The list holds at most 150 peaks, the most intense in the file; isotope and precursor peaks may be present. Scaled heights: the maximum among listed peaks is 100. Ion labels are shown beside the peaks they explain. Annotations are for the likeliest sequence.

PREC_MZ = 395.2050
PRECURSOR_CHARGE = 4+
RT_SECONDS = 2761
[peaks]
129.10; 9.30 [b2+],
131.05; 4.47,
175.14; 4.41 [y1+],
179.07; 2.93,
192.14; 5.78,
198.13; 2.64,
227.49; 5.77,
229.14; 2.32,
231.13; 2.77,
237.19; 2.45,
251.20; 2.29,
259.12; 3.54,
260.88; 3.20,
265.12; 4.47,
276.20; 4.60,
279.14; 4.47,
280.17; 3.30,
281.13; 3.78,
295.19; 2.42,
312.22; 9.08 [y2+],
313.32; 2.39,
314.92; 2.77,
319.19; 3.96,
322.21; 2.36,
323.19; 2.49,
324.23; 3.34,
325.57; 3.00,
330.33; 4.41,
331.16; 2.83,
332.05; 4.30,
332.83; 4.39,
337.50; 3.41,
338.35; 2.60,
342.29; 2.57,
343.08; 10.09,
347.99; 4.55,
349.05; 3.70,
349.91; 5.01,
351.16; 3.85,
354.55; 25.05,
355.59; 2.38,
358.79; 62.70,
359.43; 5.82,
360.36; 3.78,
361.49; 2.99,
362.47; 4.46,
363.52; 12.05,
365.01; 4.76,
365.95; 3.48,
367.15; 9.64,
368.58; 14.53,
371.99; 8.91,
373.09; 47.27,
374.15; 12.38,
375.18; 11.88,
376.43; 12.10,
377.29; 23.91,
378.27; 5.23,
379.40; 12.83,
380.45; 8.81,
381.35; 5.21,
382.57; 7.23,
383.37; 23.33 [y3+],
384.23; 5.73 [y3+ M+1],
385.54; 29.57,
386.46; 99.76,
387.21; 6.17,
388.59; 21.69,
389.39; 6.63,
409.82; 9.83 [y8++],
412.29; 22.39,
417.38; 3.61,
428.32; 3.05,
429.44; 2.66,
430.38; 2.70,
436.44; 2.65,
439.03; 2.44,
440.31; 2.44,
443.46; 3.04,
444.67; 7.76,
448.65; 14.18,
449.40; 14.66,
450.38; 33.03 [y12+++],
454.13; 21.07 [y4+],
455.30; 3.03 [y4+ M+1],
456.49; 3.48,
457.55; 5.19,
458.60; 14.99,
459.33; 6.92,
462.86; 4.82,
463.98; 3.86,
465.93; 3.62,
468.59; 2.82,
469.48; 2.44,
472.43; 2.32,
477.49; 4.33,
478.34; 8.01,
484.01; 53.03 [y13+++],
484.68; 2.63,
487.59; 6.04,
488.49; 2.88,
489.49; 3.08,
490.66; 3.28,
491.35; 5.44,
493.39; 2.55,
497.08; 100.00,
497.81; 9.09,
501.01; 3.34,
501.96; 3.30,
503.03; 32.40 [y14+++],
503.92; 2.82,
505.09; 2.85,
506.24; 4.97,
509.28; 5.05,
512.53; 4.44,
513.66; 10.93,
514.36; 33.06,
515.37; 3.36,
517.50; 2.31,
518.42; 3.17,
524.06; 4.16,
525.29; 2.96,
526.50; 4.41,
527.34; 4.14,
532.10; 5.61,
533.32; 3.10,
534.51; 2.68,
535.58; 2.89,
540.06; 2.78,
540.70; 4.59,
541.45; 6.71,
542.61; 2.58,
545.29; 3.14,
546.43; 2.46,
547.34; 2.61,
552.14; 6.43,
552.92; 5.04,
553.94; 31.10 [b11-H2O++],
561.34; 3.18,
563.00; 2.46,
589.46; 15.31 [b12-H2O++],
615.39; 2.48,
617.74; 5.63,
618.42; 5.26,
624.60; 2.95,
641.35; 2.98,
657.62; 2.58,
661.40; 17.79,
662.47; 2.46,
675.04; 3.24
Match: AGTNMERPGPLAAHR (99%)
Modifications: none; Calculated monoisotopic mass: 1576.7892 Da; Mass error: +1.0 ppm; Bond coverage: 8 of 14; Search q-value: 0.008; Taxon: Clostridioides difficile; Measured neutral mass: 1576.791 Da; Order not shown by the fragments: N4-R7, P8-L11

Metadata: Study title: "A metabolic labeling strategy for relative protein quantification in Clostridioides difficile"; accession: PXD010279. The origin of the sample is Clostridioides difficile 630. The study establishes 15N metabolic labeling for relative protein quantification in Clostridioides difficile 630Δerm. Cytosolic proteomes of cells grown in complex medium (BHI) and two minimal media (CDMM, CDCM), harvested in late exponential and early stationary phase in biological triplicates, were spiked with a 15N-labelled heavy standard and compared with label-free quantification (NSAF, LFQ). The enzyme used for digestion was trypsin. MS instrument: LTQ Orbitrap Velos | fragmentation: CID. Expect fragment mass errors of up to 0.5 m/z.